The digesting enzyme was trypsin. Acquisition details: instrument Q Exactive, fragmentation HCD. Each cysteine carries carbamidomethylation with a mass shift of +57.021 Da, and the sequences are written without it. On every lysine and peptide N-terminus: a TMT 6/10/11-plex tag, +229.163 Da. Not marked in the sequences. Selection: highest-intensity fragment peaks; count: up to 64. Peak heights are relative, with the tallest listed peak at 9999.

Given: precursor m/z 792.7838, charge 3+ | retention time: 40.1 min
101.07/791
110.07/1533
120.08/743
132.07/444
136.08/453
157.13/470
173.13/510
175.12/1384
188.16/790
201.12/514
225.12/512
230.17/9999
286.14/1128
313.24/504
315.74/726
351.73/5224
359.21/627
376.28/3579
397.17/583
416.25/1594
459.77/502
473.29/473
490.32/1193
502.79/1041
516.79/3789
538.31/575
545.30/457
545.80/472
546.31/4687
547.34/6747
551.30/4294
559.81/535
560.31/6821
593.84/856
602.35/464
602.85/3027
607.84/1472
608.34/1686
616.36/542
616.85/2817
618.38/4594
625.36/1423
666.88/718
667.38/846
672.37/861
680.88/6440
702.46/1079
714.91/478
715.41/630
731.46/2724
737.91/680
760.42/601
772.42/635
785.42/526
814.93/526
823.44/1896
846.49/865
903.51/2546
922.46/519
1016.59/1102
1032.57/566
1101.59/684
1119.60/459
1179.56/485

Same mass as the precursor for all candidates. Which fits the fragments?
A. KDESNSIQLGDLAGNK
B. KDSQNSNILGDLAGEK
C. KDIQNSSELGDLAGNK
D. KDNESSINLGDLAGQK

The answer is A. How many b and y ions does each candidate match? 19 for A, 4 for B, 14 for C and 8 for D.

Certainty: secure
Identified fragments: 230.17 intact tag, 560.31 b6++, 547.34 y3+, 680.88 b8++, 351.73 b2++, 618.38 y4+, 551.30 b6-H2O++, 516.79 b5++, 376.28 y1+, 616.85 b7++, 731.46 y5+, 903.51 y7+, 823.44 b11++, 608.34 b7-H2O++ isotope, 416.25 b3++, 607.84 b7-H2O++, 490.32 y2+, 286.14 internal-LGD, 1016.59 y8+, 702.46 b2+, 846.49 y6+, 672.37 b8-NH3++, 101.07 imm. Q, 1101.59 b6-H2O+, 1032.57 b5+, 814.93 b11-NH3++, 201.12 internal-SI, 173.13 internal-SI-CO, 459.77 b4++, 473.29 y2-NH3+, 1119.60 b6+